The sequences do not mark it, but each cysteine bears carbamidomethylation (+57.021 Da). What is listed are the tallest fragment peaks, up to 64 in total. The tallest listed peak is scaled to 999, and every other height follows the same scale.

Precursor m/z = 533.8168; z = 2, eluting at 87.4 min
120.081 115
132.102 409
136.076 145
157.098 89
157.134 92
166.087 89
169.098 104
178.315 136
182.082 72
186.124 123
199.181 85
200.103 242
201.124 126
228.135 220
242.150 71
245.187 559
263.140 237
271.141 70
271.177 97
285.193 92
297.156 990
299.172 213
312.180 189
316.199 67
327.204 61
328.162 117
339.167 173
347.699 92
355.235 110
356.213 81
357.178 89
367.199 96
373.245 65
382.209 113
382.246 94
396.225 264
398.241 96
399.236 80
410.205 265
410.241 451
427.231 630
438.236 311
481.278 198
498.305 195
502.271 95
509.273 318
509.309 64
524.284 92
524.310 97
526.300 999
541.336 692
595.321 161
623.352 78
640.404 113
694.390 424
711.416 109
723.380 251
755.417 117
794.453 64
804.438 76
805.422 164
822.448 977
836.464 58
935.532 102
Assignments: 132.10 [y1], 245.19 [y2], 373.25 [y3], 541.34 [y5], 640.40 [y6], 157.10 [b2], 228.14 [b3], 299.17 [b4], 427.23 [b5], 526.30 [b6], 623.35 [b7], 694.39 [b8], 822.45 [b9], 935.53 [b10], 355.24 [y3-H2O], 524.31 [y5-NH3], 410.21 [b5-NH3], 509.27 [b6-NH3], 804.44 [b9-H2O], 805.42 [b9-NH3], 271.18 [a4], 399.24 [a5], 498.31 [a6], 794.45 [a9], 169.10 [internal-PA], 200.10 [internal-AQ], 242.15 [internal-QL], 271.14 [internal-AAQ], 297.16 [internal-PAQ], 328.16 [internal-GAAQ], 396.23 [internal-AQVP], 410.24 [internal-PAQL]
Proposed peptides:
#1 VGAAQVPAQLL (0.99)
Modified residues: none | Molecular formula: C48H83N13O14 | Theoretical neutral mass: 1065.6182 Da | Cleavages seen: 9 of 10 | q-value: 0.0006 | Observed mass: 1065.619 Da

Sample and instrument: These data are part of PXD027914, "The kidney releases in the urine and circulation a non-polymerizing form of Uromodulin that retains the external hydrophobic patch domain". The sample material stems from Homo sapiens. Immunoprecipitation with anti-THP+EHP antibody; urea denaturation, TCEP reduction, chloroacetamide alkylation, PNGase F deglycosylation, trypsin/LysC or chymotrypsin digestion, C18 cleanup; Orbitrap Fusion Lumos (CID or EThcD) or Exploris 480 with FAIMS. enzyme=chymotrypsin. Ions fragmented via HCD.